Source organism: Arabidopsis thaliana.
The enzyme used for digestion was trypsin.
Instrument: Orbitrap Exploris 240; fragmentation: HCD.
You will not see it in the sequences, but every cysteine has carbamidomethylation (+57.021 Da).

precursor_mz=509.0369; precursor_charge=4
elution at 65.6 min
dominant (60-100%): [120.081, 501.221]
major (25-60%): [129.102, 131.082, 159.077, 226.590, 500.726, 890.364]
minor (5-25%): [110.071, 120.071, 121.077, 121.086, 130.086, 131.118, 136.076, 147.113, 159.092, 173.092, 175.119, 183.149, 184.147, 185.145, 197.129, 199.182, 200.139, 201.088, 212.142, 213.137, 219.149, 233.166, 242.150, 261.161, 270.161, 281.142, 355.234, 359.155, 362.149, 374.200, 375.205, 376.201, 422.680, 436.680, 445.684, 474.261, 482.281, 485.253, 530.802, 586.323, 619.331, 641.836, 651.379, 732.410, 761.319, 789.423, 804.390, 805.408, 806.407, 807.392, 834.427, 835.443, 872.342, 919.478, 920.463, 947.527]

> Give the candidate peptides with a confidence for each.
1. SAEALFLLQLLSQHHVAR, probability 0.99

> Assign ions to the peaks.
imm. H 110.071 | imm. F 120.081 | imm. F isotope 121.086 | a2 131.082 | b2 159.077 | y1 175.119 | int. LLQ 355.234 | b4 359.155 | y6(2+) 374.200 | y8(2+) 474.261 | y4 482.281 | y9(2+) 530.802 | y10-NH3(2+) 586.323 | y5 619.331 | y11(2+) 651.379 | y7 834.427 | y8 947.527

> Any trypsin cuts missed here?
There are none.